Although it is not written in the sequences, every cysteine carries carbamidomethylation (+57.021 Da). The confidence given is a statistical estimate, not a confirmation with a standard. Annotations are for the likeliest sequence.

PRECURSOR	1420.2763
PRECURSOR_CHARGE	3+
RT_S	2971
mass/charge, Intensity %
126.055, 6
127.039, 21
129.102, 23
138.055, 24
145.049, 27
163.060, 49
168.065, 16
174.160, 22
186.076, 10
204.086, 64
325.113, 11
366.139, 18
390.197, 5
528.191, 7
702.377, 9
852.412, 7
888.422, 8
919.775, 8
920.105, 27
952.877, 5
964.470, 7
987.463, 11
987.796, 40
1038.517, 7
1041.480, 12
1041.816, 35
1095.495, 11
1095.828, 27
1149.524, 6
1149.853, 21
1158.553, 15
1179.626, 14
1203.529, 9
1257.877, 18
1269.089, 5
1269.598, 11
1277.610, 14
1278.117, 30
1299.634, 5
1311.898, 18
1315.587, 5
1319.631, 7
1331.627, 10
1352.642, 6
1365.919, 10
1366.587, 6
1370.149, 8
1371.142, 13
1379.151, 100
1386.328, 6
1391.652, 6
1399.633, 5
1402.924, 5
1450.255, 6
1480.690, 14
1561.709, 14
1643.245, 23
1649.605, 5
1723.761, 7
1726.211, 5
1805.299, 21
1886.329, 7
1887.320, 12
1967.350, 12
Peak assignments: -
Best hit: not identified
Observed mass: 4257.807 Da

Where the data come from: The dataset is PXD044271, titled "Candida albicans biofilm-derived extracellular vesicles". Origin (species): Candida albicans. Sample details: strain: SC5314; material: biofilm-derived extracellular vesicles; medium: RPMI 1640 with HEPES; time: 48 h biofilm growth. The digest was prepared with trypsin. Data acquired on Q Exactive HF.